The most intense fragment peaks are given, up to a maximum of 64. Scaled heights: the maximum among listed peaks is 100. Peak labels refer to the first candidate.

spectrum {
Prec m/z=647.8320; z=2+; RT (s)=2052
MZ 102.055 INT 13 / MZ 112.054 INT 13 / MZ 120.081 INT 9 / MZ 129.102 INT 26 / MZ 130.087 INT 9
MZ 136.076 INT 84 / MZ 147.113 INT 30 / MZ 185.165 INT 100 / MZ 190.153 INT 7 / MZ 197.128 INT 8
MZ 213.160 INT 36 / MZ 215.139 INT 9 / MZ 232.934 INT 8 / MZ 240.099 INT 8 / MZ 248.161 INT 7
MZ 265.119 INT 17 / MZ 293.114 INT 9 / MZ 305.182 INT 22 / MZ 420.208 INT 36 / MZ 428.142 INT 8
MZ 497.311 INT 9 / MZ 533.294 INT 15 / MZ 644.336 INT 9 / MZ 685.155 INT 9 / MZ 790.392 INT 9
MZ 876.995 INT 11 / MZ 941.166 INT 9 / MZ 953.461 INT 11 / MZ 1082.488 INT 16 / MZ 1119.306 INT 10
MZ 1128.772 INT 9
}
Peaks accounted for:
ion	m/z
y_1 +K	147.113
y_2 +T	248.161
y_3 +G	305.182
y_4 +N(deam)	420.208
y_5 +I	533.294
y_7 +QE	790.392
b_2 +VL	213.160
y_1-H2O	129.102
y_1-NH3	130.087
a_2	185.165
int. YE-CO	265.119
int. YE	293.114
imm. E	102.055
imm. Y	136.076
Peptide call: VLYEQEIN(deam)GTK (confident)
Chemical formula: C57H91N13O21
Theoretical neutral mass: 1293.6452 Da
Precursor error: +3.2 ppm
Bond coverage: 7 of 10
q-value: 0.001
Protein match: Uncharacterized protein (TPE_2619, S6A560)
Position in protein: 31-41
Measured neutral mass: 1293.649 Da

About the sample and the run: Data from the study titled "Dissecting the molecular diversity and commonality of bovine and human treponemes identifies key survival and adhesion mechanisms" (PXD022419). Sample conditions: organism: Treponema pedis; material: cell pellet. Protein digestion was performed with trypsin. For these measurements the instrument was Q Exactive.